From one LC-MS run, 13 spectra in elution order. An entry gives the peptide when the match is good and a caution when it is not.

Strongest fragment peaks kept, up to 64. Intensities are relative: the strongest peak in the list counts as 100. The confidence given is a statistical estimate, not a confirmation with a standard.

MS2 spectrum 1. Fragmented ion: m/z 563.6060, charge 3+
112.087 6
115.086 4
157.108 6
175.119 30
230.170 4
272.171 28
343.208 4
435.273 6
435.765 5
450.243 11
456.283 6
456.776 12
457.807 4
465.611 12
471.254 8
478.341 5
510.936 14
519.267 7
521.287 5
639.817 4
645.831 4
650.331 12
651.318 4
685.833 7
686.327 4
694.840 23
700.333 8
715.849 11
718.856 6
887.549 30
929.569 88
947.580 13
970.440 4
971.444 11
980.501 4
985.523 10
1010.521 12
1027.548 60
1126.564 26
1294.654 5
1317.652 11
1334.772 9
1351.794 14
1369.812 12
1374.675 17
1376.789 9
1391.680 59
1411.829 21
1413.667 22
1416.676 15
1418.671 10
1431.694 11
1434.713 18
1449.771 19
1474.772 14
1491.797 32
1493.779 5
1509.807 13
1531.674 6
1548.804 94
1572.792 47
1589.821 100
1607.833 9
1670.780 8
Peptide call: (+304.21)-SEESRSS(+79.97)PNRR (medium); else (+304.21)-SEESRS(+79.97)SPNRR (very low); else (+304.21)-SEES(+79.97)RSSPNRR (very low)
Labelled peaks for the leading candidate: 112.087: imm R-NH3, 157.108: y1-H2O, 175.119: y1, 471.254: y8-H3PO4(2+), 521.287: b2, 650.331: b3, 980.501: b6

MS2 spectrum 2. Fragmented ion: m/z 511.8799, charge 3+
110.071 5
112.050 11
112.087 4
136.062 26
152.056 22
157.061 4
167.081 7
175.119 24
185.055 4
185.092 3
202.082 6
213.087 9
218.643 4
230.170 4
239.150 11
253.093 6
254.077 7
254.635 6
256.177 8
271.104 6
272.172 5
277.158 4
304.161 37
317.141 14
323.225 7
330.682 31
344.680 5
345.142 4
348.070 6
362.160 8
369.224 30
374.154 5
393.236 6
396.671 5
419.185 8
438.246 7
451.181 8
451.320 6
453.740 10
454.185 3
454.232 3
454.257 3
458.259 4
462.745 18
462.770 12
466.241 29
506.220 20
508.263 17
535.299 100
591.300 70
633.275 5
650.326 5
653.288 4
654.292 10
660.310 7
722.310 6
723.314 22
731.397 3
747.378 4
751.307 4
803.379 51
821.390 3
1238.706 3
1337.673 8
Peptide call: not identified

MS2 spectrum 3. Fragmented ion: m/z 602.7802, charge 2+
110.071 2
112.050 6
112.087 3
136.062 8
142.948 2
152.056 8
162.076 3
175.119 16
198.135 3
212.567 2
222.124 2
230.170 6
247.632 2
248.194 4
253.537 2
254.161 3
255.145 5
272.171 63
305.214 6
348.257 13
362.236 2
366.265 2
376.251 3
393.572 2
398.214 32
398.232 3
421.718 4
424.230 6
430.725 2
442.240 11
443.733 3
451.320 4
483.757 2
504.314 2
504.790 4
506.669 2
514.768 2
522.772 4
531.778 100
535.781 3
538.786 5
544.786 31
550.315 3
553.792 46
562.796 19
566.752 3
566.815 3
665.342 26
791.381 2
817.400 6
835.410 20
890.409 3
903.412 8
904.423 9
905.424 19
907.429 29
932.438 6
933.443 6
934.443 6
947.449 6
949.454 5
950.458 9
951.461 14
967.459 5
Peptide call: (+304.21)-GTSDTS(+79.97)PR (high)
Elemental formula: C39[13C]7H79N12[15N]2O21P; Theoretical neutral mass: 1203.5457 Da; Mass error: +0.1 ppm; Source protein: FH2 domain-containing protein 1 (Fhdc1, Q3ULZ2)
Labelled peaks: 112.087: imm R-NH3, 175.119: y1, 254.161: y2-H2O, 255.145: y2-NH3, 272.171: y2, 305.214: cleaved tag, 362.236: b1, 442.240: y4-H3PO4, 550.315: b3, 553.792: precursor-H3PO4(2+), 665.342: b4, 835.410: b6-H3PO4

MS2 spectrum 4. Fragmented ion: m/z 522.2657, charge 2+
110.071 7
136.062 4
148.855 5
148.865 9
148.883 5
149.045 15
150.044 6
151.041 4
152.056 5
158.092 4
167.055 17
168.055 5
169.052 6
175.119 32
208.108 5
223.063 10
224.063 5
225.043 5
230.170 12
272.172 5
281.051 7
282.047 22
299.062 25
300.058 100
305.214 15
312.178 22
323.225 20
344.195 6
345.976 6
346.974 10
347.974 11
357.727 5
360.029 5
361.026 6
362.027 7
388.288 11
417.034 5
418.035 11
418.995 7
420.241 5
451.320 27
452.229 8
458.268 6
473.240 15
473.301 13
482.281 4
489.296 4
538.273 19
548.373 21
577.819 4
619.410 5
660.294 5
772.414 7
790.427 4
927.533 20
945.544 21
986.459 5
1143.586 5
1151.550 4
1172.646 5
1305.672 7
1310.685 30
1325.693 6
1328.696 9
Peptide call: no confident match

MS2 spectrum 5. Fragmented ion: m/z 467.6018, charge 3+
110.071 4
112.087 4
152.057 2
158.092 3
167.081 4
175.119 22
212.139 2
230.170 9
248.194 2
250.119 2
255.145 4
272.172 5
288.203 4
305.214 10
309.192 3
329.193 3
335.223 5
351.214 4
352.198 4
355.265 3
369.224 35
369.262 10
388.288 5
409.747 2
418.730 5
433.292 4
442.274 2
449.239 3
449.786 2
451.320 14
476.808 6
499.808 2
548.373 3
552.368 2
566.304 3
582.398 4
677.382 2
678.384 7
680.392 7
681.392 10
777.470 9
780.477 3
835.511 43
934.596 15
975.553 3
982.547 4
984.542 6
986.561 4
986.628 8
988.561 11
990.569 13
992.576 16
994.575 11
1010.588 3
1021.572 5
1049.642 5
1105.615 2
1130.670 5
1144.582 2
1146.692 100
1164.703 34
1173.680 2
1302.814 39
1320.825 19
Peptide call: (+304.21)-K(+304.21)APS(+79.97)GPR (medium)
Labelled peaks: 112.087: imm R-NH3, 158.092: y1-NH3, 175.119: y1, 255.145: y2-NH3, 272.172: y2, 305.214: cleaved tag, 329.193: y3, 369.262: b1(2+), 566.304: y6-H3PO4

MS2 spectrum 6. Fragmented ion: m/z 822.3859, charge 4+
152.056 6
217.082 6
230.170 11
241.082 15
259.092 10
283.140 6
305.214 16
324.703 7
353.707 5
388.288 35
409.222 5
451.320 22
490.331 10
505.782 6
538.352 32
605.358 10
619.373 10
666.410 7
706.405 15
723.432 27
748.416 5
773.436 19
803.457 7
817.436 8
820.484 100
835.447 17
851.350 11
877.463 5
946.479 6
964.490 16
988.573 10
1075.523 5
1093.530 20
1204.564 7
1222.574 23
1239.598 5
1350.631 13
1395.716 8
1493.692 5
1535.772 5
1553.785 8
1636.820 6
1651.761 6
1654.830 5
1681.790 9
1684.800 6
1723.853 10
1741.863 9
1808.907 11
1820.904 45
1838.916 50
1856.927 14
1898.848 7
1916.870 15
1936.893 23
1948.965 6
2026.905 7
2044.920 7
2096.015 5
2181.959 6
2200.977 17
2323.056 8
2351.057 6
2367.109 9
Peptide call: unidentified

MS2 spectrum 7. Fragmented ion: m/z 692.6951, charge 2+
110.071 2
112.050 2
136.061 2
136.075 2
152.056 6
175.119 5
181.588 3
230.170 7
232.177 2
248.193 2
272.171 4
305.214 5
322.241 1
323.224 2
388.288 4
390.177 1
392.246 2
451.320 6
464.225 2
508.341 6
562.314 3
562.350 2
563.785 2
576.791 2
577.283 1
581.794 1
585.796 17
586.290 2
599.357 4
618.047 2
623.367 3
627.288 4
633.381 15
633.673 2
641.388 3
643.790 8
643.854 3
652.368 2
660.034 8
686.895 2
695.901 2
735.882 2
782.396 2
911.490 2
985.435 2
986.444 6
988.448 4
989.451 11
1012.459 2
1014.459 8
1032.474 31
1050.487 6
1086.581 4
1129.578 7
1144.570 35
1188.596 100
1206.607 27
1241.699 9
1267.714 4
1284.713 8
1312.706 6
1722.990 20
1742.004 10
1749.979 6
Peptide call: no peptide assigned

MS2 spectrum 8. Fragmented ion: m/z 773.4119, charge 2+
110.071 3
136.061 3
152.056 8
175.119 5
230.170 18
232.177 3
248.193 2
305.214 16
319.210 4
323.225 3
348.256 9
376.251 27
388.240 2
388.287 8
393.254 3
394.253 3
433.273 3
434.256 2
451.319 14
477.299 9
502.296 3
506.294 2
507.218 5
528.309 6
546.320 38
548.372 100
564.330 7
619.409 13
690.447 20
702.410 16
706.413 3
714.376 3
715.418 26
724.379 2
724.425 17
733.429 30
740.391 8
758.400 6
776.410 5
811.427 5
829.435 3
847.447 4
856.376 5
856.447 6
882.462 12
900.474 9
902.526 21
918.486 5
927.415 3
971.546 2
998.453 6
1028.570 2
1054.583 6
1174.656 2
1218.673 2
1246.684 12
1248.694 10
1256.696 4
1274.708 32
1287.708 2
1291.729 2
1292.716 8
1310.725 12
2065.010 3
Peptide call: (+304.21)-ATS(+79.97)PDAAPK(+304.21) (high)
Elemental formula: C52[13C]14H111N12[15N]4O23P; Theoretical neutral mass: 1544.8097 Da; Mass error: -0.3 ppm; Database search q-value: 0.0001; Source protein: E3 ubiquitin/ISG15 ligase TRIM25 (Trim25, Q61510)
Labelled peaks: 305.214: cleaved tag, 348.256: a1, 376.251: b1, 451.319: y1, 477.299: b2, 546.320: b3-H3PO4, 548.372: y2, 619.409: y3, 690.447: y4, 724.425: precursor-H3PO4(2+), 758.400: b5-H3PO4, 829.435: b6-H3PO4, 856.376: b5, 900.474: b7-H3PO4, 902.526: y6, 927.415: b6, 971.546: y7-H3PO4, 998.453: b7

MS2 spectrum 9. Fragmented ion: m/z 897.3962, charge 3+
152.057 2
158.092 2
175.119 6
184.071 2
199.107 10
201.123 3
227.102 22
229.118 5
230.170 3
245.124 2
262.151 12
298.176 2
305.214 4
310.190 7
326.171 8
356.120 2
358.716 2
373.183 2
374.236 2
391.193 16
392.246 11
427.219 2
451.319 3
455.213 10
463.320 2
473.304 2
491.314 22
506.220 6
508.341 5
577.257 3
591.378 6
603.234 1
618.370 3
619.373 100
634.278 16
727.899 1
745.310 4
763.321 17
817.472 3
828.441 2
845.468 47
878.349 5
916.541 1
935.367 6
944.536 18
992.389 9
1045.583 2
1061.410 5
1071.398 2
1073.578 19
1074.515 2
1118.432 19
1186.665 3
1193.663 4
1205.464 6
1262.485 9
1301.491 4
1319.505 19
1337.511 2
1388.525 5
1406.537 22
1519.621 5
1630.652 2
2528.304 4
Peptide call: (+304.21)-SVQPEVELSGGSGS(+79.97)GGDEGADESR (high)
Elemental formula: C98[13C]7H170N29[15N]2O49P; Theoretical neutral mass: 2689.1677 Da; Mass error: -0.3 ppm; Source protein: Neuron navigator 1 (Nav1, Q8CH77)
Labelled peaks: 158.092: y1-NH3, 175.119: y1, 199.107: PE-CO internal, 201.123: LS internal, 227.102: PE internal, 229.118: EV internal, 245.124: y2-NH3, 262.151: y2, 305.214: cleaved tag, 326.171: PEV internal, 373.183: y3-H2O, 391.193: y3, 392.246: b1, 455.213: PEVE internal, 463.320: a2, 473.304: b2-H2O, 491.314: b2, 506.220: y4, 577.257: y5, 591.378: a3, 603.234: y13-H3PO4(2+), 619.373: b3, 634.278: y6, 745.310: y7-H2O, 763.321: y7, 817.472: a5, 828.441: b5-NH3, 845.468: b5, 878.349: y8, 916.541: a6, 935.367: y9, 944.536: b6, 992.389: y10, 1045.583: a7, 1061.410: y11-H3PO4, 1073.578: b7, 1118.432: y12-H3PO4, 1186.665: b8, 1205.464: y13-H3PO4, 1262.485: y14-H3PO4, 1319.505: y15-H3PO4, 1406.537: y16-H3PO4, 1519.621: y17-H3PO4

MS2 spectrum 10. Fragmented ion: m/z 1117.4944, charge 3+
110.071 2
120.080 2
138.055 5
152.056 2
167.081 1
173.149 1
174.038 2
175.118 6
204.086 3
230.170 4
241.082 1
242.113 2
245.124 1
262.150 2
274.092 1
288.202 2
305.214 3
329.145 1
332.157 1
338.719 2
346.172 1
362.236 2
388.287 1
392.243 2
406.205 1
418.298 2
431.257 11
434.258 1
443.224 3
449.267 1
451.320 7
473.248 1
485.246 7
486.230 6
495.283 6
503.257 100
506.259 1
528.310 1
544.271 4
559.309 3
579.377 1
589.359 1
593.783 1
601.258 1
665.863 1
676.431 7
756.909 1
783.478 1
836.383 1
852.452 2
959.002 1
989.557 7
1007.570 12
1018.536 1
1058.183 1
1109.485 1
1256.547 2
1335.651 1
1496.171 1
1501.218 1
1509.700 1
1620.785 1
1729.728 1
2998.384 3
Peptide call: (+304.21)-GS(+79.97)PVRHSPPELS(+79.97)QEEFGESFADPGSSR (low); else (+304.21)-GS(+79.97)PVRHS(+79.97)PPELSQEEFGESFADPGSSR (very low); else (+304.21)-GSPVRHS(+79.97)PPELS(+79.97)QEEFGESFADPGSSR (very low)
Source protein: Protein transport protein Sec16A (Sec16a, E9QAT4)
Labelled peaks for the leading candidate: 110.071: imm H, 120.080: imm F, 175.118: y1, 242.113: PGS internal, 245.124: y2-NH3, 262.150: y2, 305.214: cleaved tag, 329.145: PGSS internal, 332.157: y3-NH3, 362.236: b1, 392.243: b5-H3PO4(2+), 406.205: y4, 431.257: b2-H3PO4, 485.246: y5-H2O, 486.230: y5-NH3, 503.257: y5, 528.310: b3-H3PO4, 544.271: b7-H2O(2+), 601.258: y6-NH3, 665.863: b10-H3PO4(2+), 783.478: b5-H3PO4, 836.383: y8, 1007.570: b7-H3PO4, 1109.485: y11, 1256.547: y12, 1496.171: b25-H3PO4(2+)

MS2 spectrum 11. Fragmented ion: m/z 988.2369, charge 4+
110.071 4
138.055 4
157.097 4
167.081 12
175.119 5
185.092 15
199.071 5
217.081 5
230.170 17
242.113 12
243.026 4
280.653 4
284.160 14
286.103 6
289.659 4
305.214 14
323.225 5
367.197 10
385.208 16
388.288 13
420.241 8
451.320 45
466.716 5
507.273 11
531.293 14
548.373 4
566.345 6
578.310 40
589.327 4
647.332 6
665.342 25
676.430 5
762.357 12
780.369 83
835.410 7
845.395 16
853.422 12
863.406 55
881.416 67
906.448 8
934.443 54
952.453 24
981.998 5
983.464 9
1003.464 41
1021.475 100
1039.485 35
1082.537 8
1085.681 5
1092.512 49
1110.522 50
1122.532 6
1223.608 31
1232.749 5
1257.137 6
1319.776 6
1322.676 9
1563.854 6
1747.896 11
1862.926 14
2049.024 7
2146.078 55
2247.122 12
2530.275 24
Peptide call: (+304.21)-DSASDTASAIVPSVTPSVDS(+79.97)DDESFSK(+304.21)DK(+304.21) (fairly high); else (+304.21)-DSASDTASAIVPSVTPS(+79.97)VDSDDESFSK(+304.21)DK(+304.21) (very low)
Elemental formula: C146[13C]21H269N34[15N]6O66P; Theoretical neutral mass: 3948.9187 Da; Mass error: -0.0 ppm; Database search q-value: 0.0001; Source protein: Rab11 family-interacting protein 1 (Rab11fip1, Q9D620)
Labelled peaks for the leading candidate: 157.097: PS-CO internal, 167.081: PS-H2O internal, 185.092: PS internal, 199.071: DT-H2O internal, 217.081: DT internal, 284.160: VPS internal, 305.214: cleaved tag, 385.208: PSVT internal, 420.241: b1, 451.320: y1, 507.273: b2, 566.345: y2, 578.310: b3, 647.332: b4-H2O, 665.342: b4, 762.357: b5-H2O, 780.369: b5, 853.422: a6, 863.406: b6-H2O, 881.416: b6, 934.443: b7-H2O, 952.453: b7, 1021.475: b8-H2O, 1039.485: b8, 1085.681: y4, 1092.512: b9-H2O, 1110.522: b9, 1122.532: y14(2+), 1223.608: b10, 1232.749: y5, 1319.776: y6, 1322.676: b11, 1563.854: y8, 1747.896: y10-H3PO4, 1862.926: y11-H3PO4, 2049.024: y13-H3PO4, 2146.078: y14-H3PO4, 2247.122: y15-H3PO4, 2530.275: y18-H3PO4

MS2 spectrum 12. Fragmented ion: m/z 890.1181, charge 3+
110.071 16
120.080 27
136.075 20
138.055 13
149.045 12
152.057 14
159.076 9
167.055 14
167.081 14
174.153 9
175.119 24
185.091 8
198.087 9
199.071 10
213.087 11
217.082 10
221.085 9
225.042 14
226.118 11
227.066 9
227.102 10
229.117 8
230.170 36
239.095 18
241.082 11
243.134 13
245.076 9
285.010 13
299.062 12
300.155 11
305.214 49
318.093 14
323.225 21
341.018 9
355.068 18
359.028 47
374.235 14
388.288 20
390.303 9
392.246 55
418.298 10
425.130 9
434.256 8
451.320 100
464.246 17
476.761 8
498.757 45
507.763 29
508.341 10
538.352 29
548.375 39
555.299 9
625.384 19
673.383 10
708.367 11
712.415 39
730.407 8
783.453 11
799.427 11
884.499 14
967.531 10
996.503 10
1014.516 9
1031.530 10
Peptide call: (+304.21)-SPPSGS(+79.97)QSLLEGIM(+15.99)TASSSK(+304.21) (fairly high)
Elemental formula: C97[13C]14H189N24[15N]4O42PS; Theoretical neutral mass: 2667.3324 Da; Mass error: +0.0 ppm; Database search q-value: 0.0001; Source protein: 182 kDa tankyrase-1-binding protein (Tnks1bp1, P58871)
Labelled peaks: 300.155: LEG internal, 305.214: cleaved tag, 392.246: b1, 451.320: y1, 507.763: y7-NH3(2+), 538.352: y2, 625.384: y3, 673.383: b4, 712.415: y4, 730.407: b5, 783.453: y5, 799.427: b6-H3PO4, 884.499: y6, 967.531: y7-CH4SO, 1014.516: b8-H3PO4, 1031.530: y7

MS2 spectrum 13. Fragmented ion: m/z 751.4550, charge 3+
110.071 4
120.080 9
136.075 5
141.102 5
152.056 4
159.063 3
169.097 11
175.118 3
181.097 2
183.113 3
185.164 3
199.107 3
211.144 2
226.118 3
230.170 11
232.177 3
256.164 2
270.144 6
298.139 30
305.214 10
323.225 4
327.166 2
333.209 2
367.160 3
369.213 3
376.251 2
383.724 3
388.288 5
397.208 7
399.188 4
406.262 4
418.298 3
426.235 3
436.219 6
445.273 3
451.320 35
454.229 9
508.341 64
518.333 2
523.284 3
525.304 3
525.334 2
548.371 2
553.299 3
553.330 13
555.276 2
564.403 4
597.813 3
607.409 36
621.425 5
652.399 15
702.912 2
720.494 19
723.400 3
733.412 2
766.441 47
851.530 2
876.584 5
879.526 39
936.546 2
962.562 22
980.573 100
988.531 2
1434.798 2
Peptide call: no peptide assigned

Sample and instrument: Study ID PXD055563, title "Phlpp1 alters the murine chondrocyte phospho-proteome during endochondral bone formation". Sample: Mus musculus. Sample details: material: chondrocytes; extract: phosphopeptide enriched (Fe-NTA); fraction: 05. Protein cleavage by trypsin. The mass spectrometer used for acquisition was Orbitrap Fusion Lumos.